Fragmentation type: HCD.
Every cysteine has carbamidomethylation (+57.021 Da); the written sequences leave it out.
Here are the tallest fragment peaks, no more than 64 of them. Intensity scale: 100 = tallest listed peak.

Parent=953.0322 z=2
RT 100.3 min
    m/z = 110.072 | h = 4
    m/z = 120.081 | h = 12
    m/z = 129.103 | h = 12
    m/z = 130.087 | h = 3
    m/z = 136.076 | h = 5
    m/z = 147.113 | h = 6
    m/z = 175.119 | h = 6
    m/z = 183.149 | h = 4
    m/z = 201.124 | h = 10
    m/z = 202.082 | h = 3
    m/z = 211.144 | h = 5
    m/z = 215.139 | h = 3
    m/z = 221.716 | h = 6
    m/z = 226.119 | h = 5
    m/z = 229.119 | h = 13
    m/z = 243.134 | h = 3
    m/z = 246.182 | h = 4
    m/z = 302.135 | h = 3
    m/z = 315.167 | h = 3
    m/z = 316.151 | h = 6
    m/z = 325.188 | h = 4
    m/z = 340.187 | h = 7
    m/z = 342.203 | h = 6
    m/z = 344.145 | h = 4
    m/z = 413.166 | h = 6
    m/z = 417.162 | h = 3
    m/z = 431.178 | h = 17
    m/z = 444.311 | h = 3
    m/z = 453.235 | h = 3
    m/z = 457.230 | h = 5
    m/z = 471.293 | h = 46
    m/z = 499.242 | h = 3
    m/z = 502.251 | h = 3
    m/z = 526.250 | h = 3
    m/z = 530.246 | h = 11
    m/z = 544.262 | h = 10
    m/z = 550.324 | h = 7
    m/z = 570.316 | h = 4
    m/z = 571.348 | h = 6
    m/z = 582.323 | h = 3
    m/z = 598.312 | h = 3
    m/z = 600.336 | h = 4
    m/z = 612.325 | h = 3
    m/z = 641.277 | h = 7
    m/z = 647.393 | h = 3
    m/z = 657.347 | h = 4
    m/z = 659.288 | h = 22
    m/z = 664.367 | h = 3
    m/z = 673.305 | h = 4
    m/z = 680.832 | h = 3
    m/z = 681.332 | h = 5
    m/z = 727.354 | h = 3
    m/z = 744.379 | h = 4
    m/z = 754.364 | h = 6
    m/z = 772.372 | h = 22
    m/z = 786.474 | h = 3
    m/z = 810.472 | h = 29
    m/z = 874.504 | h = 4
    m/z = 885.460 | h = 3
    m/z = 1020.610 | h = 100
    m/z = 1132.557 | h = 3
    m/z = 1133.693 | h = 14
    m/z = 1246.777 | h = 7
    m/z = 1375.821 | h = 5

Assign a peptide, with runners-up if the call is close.
N[+0.9840]LSDVELIPLPLEPQVK
Certainty: 99%
Next best: none close

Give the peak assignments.
y1-H2O: 129.103
y1-NH3: 130.087
y1: 147.113
internal-IP-CO: 183.149
a2: 201.124
internal-IP: 211.144
internal-EL-CO: 215.139
internal-PQ: 226.119
b2: 229.119
internal-EL: 243.134
y2: 246.182
internal-SDV: 302.135
b3: 316.151
internal-PQV: 325.188
internal-PLE: 340.187
internal-VEL: 342.203
internal-DVE: 344.145
b4-H2O: 413.166
b4: 431.178
internal-DVEL: 457.230
y4: 471.293
a5: 502.251
b5: 530.246
internal-PLPLE: 550.324
y5-H2O: 582.323
y5: 600.336
b6-H2O: 641.277
b6: 659.288
internal-PLEPQV: 664.367
a7: 744.379
b7-H2O: 754.364
b7: 772.372
y7: 810.472
b8: 885.460
y9: 1020.610
y10: 1133.693
y11: 1246.777
y12: 1375.821

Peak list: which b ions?
b2, b3, b4, b5, b6, b7 and b8.

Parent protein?
Phosphatidylinositol 3-kinase catalytic subunit type 3 (PIK3C3, Q8NEB9), residues 584 to 600.

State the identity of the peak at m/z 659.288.
The signal at m/z 659.288 corresponds to b6, namely the first 6 residues (NLSDVE), charge 1+.